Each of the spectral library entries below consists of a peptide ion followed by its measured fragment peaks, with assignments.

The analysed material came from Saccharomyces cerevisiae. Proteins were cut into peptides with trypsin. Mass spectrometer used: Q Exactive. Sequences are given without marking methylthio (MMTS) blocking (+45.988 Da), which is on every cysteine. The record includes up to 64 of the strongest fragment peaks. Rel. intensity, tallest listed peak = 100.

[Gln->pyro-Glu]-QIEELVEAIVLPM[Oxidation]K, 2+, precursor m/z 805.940
120.080 = 6
197.128 = 10 (a2)
213.159 = 7 (internal LV)
225.122 = 9 (b2)
241.081 = 20 (internal EE-H2O)
245.095 = 7 (internal PM[Oxidation])
259.091 = 52 (internal EE)
326.170 = 7 (a3)
327.201 = 23 (y3-CH4SO)
354.165 = 35 (b3)
372.178 = 6
391.199 = 100 (y3)
413.237 = 8 (internal LVEA)
440.288 = 9 (y4-CH4SO)
483.207 = 85 (b4)
504.283 = 34 (y4)
596.288 = 45 (b5)
603.349 = 7 (y5)
695.357 = 38 (b6)
716.440 = 8 (y6)
787.466 = 9 (y7)
824.399 = 19 (b7)
852.514 = 10 (y8-CH4SO)
895.441 = 10 (b8)
916.513 = 10 (y8)
1015.576 = 23 (y9)
Assignment confidence: 99%

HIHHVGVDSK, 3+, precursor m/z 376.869
84.081 = 56 (imm. K-NH3)
86.097 = 22 (imm. L/I)
110.072 = 100 (imm. H)
129.103 = 45 (y1-H2O)
130.087 = 7 (y1-NH3)
136.076 = 4
147.113 = 15 (y1)
157.096 = 5 (internal VG)
158.964 = 5
216.134 = 5 (y2-H2O)
217.118 = 4 (y2-NH3)
223.155 = 18 (a2)
234.145 = 34 (y2)
249.143 = 5
251.150 = 16 (b2)
263.139 = 16 (b4^2)
275.126 = 5 (internal HH)
341.184 = 5 (b6^2)
357.208 = 5
358.069 = 4
370.199 = 43 (b3-H2O)
388.208 = 7 (b3)
416.205 = 15
505.264 = 16 (y5)
508.253 = 6
525.268 = 7 (b4)
604.333 = 7 (y6)
645.304 = 5
Assignment confidence: 99%